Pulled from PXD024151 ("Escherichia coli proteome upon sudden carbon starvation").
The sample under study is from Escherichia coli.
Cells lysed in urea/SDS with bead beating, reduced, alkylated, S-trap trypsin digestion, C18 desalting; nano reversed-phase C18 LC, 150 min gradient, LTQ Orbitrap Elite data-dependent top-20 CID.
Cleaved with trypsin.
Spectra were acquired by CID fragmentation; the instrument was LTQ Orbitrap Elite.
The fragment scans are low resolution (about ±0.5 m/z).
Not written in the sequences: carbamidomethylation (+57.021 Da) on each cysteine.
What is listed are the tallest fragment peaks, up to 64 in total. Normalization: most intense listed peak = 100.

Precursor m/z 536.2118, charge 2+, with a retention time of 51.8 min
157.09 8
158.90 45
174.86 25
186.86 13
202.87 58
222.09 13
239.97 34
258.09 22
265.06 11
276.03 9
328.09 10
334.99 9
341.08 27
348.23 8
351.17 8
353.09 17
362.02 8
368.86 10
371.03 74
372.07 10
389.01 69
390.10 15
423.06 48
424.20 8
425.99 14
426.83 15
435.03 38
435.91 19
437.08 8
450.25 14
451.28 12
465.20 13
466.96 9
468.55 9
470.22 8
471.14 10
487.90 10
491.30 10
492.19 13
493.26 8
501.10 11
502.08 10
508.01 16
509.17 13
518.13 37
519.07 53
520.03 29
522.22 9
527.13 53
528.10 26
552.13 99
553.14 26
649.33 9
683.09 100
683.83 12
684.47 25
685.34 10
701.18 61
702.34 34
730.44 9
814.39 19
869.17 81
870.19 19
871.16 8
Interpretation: SDWMEM(ox)EK
Match probability: 99%
Modified residues: oxidation on M6; Chemical formula: C44H66N10O17S2; Calculated monoisotopic mass: 1070.4049 Da; Mass error: +3.9 ppm; Share of listed intensity explained: 51%; Protein match: Peptide chain release factor 3 (prfC, P0A7I6); Position in protein: 57-64; Taxon: Escherichia coli
Ions assigned: imm. W = 158.90, a2 = 174.86, b2 = 202.87, y2 = 276.03, b3-H2O = 371.03, b3-H2O iso1 = 372.07, b3 = 389.01, b3 iso1 = 390.10, y3 = 423.06, y3 iso1 = 424.20, y6^2+ = 435.03, p-H2O^2+ = 527.13, y4 = 552.13, y4 iso1 = 553.14, y5 = 683.09, y6 = 869.17, y6 iso1 = 870.19